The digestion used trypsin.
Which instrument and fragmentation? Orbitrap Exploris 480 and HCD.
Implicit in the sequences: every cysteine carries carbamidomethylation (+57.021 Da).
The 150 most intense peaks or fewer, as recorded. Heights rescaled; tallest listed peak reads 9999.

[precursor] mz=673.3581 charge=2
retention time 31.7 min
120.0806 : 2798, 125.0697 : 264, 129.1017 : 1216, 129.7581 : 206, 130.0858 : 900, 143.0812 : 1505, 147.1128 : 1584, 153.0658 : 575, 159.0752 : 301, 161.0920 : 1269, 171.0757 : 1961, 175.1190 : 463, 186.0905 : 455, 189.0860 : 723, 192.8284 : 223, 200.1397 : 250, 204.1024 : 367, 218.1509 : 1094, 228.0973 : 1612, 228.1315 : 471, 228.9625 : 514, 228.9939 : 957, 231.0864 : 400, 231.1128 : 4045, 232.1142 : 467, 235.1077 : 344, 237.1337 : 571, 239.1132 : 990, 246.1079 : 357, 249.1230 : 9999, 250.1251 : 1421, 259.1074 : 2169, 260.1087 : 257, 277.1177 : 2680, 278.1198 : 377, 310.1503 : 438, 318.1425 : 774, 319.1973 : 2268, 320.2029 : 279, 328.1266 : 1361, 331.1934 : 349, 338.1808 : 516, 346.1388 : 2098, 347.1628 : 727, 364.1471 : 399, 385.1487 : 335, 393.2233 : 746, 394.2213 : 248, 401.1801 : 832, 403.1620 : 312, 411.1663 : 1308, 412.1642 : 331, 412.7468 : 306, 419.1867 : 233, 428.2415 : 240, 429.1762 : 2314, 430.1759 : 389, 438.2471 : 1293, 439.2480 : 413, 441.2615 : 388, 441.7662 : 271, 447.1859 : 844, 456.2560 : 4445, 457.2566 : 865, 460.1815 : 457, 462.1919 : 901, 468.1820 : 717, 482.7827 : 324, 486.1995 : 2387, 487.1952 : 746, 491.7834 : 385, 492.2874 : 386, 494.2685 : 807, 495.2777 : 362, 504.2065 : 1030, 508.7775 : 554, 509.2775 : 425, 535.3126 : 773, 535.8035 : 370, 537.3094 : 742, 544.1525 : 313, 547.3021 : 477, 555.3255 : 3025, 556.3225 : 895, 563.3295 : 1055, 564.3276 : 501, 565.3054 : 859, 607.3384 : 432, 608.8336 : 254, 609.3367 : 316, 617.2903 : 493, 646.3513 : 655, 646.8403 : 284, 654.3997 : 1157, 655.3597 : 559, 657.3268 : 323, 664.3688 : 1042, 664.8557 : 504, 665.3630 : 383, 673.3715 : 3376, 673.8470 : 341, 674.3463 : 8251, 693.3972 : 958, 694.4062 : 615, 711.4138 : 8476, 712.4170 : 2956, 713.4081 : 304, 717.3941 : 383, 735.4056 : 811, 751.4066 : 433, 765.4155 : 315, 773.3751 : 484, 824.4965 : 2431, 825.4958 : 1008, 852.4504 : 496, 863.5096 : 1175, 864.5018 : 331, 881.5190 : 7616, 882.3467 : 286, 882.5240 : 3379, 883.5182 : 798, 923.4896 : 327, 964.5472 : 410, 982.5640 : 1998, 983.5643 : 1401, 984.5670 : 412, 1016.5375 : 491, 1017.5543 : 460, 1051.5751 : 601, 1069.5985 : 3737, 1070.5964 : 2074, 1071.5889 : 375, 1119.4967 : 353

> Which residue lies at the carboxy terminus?
That is lysine (K).

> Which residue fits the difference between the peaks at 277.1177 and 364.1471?
With a residue mass of 87.0320, serine (S) matches the gap of 87.0294.

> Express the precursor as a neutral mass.
Applying (m/z − 1.00728) × 2 yields 1344.702 Da.

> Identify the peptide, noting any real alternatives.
{"EFSTGLGVVHTAK": 0.99}

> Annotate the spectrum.
120.0806 (immonium F), 129.1017 (y_1-H2O), 130.0858 (y_1-NH3), 147.1128 (y_1), 159.0752 (internal TG), 161.0920 (internal ST-CO), 171.0757 (internal ST-H2O), 189.0860 (internal ST), 200.1397 (y_2-H2O), 218.1509 (y_2), 228.0973 (internal STG-H2O), 235.1077 (internal FS), 237.1337 (internal VH), 239.1132 (internal HT), 246.1079 (internal STG), 249.1230 (a_2), 250.1251 (a_2 13C), 259.1074 (b_2-H2O), 260.1087 (b_2-H2O 13C), 277.1177 (b_2), 278.1198 (b_2 13C), 310.1503 (internal HTA), 319.1973 (y_3), 320.2029 (y_3 13C), 338.1808 (internal VHT), 346.1388 (b_3-H2O), 364.1471 (b_3), 393.2233 (internal GVVH), 412.7468 (y_8²⁺), 438.2471 (y_4-H2O), 439.2480 (y_4-H2O 13C), 441.2615 (y_9²⁺), 441.7662 (y_9²⁺ 13C), 447.1859 (b_4-H2O), 456.2560 (y_4), 457.2566 (y_4 13C), 482.7827 (y_10-H2O²⁺), 491.7834 (y_10²⁺), 492.2874 (y_10²⁺ 13C), 504.2065 (b_5-H2O), 537.3094 (y_5-H2O), 555.3255 (y_5), 608.8336 (y_12²⁺), 609.3367 (y_12²⁺ 13C), 617.2903 (b_6-H2O), 654.3997 (y_6), 664.8557 (prec-NH3²⁺), 665.3630 (prec-NH3²⁺ 13C), 693.3972 (y_7-H2O), 694.4062 (y_7-H2O 13C), 711.4138 (y_7), 712.4170 (y_7 13C), 773.3751 (b_8-H2O), 824.4965 (y_8), 825.4958 (y_8 13C), 863.5096 (y_9-H2O), 864.5018 (y_9-NH3), 881.5190 (y_9), 882.5240 (y_9 13C), 964.5472 (y_10-H2O), 982.5640 (y_10), 983.5643 (y_10 13C), 984.5670 (y_10 13C2), 1051.5751 (y_11-H2O), 1069.5985 (y_11), 1070.5964 (y_11 13C)

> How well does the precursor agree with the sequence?
The calculated m/z comes out at 673.3592, for an error of -1.6 ppm.

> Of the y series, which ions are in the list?
y1, y2, y3, y4, y5, y6, y7, y8, y9, y10, y11 and y12.

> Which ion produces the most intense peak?
The ion at m/z 249.1230 is a_2, corresponding to the first 2 residues (EF), charge 1+, minus CO.